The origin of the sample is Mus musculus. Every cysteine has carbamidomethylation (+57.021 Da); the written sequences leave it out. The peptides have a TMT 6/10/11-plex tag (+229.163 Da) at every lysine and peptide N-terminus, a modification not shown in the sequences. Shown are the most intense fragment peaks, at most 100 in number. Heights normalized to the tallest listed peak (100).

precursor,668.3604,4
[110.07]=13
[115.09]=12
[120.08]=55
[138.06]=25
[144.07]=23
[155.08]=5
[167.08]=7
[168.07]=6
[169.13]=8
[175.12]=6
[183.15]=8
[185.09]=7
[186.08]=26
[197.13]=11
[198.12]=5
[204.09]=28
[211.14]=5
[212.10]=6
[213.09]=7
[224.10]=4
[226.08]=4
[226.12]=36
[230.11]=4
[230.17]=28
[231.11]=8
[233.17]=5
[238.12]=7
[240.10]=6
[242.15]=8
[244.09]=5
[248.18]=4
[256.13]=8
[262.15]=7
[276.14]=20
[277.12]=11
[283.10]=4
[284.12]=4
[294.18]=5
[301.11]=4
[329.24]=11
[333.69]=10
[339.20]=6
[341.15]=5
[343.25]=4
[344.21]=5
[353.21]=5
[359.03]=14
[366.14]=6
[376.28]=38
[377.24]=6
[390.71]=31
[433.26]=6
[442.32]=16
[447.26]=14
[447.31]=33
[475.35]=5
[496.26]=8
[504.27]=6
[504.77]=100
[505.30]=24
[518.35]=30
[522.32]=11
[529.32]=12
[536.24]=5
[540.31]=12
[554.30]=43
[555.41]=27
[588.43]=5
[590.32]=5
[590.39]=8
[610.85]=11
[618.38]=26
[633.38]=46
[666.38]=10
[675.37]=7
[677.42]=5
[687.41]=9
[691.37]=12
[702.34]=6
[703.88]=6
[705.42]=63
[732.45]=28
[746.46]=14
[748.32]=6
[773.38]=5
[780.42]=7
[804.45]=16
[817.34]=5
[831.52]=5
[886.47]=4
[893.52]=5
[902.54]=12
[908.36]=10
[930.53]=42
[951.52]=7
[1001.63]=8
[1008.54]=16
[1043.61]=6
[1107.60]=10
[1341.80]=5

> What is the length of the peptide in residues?
20 residues.

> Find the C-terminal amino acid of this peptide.
K, lysine.

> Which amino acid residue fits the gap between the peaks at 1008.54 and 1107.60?
Subtraction gives 99.06, which matches the residue mass of valine (V) (99.07).

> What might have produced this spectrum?
LGEHNIDVLEGNEQFIN[+0.9840]AAK
Chance of being right: 99%
Alternatives: none close

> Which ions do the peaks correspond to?
y1: 376.28
y2: 447.31
y3: 518.35
y4: 633.38
y5: 746.46
b1: 343.25
b3: 529.32
b4: 666.38
b4++: 333.69
b5: 780.42
b5++: 390.71
b6++: 447.26
b7: 1008.54
b7++: 504.77
b8: 1107.60
b8++: 554.30
b9++: 610.85
b10++: 675.37
b11++: 703.88
b7-NH3++: 496.26
int. EGN-H2O: 283.10
int. EGN: 301.11
imm H: 110.07
imm F: 120.08
intact tag: 230.17

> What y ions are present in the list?
y1, y2, y3, y4 and y5.

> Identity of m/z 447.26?
Identity of m/z 447.26: b6++ - the first 6 residues (LGEHNI), charge 2+.

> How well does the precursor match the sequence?
The theoretical m/z is 668.3589, which gives an error of +2.2 ppm.